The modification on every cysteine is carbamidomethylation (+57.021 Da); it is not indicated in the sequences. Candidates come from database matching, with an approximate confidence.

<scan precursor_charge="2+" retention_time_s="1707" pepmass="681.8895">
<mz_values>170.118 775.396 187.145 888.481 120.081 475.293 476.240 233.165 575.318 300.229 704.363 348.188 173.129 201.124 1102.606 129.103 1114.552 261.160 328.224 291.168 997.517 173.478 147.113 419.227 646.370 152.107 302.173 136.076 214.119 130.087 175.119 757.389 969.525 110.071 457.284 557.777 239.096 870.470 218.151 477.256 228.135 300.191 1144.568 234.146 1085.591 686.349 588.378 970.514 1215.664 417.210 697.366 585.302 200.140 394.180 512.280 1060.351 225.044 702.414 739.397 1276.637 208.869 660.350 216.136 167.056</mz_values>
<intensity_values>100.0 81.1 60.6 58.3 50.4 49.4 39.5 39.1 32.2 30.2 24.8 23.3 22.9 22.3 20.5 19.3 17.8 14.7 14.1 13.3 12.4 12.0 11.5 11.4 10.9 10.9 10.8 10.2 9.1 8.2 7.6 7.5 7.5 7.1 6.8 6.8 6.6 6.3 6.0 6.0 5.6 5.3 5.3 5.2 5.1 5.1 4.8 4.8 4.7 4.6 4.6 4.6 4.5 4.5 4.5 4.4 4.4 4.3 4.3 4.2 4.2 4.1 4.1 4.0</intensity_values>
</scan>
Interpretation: FLK(hib)IAEVGAGGSK (highly likely, 90%)
Modifications: hydroxyisobutyrylation on K3 | Error: +6.6 ppm | Cleavages seen: 10 of 12 | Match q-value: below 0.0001 | From protein: Transcriptional regulator protein Pur-beta (Purb, O35295) | Residues: 70-82 | Organism: Mus musculus
Ions assigned:
mz,ion
120.081,imm F
129.103,y1-H2O
130.087,y1-NH3
147.113,y1
216.136,y2-H2O
228.135,internal VGA
233.165,a2
234.146,y2
261.160,b2
291.168,y3
300.229,internal LK(hib)-CO
328.224,internal LK(hib)
348.188,y4
419.227,y5
457.284,b3-H2O
475.293,b3
575.318,y7
588.378,b4
686.349,y8-H2O
704.363,y8
757.389,y9-H2O
775.396,y9
870.470,y10-H2O
888.481,y10
1085.591,y11-NH3
1102.606,y11

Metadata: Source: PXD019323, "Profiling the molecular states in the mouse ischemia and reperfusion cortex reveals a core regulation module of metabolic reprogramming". Species: Mus musculus. Peptides were generated by digestion with trypsin. Instrument: Q Exactive Plus; fragmentation: HCD.